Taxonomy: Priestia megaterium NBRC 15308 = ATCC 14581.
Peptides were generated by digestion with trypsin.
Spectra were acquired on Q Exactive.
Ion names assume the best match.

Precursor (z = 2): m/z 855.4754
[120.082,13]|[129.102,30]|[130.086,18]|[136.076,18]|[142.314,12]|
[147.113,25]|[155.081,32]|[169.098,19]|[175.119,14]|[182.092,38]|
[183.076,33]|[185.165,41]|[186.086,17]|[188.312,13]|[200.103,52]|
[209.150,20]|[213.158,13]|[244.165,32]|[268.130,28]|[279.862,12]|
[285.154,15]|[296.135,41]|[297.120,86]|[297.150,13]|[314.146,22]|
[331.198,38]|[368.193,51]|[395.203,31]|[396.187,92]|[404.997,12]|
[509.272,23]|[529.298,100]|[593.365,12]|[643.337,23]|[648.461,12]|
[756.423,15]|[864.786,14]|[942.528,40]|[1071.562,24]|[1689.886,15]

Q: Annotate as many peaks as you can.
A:
* 129.102 = y1-H2O
* 130.086 = y1-NH3
* 147.113 = y1
* 182.092 = b2-H2O
* 183.076 = b2-NH3
* 185.165 = internal VL-CO
* 186.086 = internal AN
* 200.103 = b2
* 213.158 = internal VL
* 244.165 = y2
* 285.154 = internal ANV
* 296.135 = b3-H2O
* 297.120 = b3-NH3
* 314.146 = b3
* 331.198 = y3
* 395.203 = b4-H2O
* 396.187 = b4-NH3
* 509.272 = b5-NH3
* 529.298 = y5
* 643.337 = y6
* 756.423 = y7
* 942.528 = y9
* 1071.562 = y10

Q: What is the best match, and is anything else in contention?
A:
#1 QANVLLESVLNPTSPK (0.99)